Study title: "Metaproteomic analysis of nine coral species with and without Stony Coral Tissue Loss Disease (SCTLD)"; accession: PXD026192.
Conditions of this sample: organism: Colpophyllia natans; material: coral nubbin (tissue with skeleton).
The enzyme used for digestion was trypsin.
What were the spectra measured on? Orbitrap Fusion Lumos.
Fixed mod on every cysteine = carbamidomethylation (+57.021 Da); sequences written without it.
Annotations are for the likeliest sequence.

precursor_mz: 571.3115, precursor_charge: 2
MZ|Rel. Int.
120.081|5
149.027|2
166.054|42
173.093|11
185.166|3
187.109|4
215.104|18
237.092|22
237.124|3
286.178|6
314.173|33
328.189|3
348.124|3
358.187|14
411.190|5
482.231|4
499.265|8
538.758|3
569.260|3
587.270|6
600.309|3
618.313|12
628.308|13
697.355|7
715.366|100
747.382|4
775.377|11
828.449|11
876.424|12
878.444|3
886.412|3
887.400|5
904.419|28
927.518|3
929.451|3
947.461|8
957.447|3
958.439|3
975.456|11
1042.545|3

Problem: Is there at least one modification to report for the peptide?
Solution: Modifications to report: none.

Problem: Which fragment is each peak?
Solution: 187.109 a2, 215.104 b2, 286.178 a3, 314.173 b3, 328.189 int(DVL), 358.187 y7++, 411.190 int(PPTD), 569.260 int(PPTDAS), 618.313 y6, 697.355 y7-H2O, 715.366 y7, 828.449 y8, 927.518 y9, 1042.545 y10

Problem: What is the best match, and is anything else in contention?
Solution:
1) VDVLPPTDASK | very high

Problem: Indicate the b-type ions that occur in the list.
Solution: b2 and b3.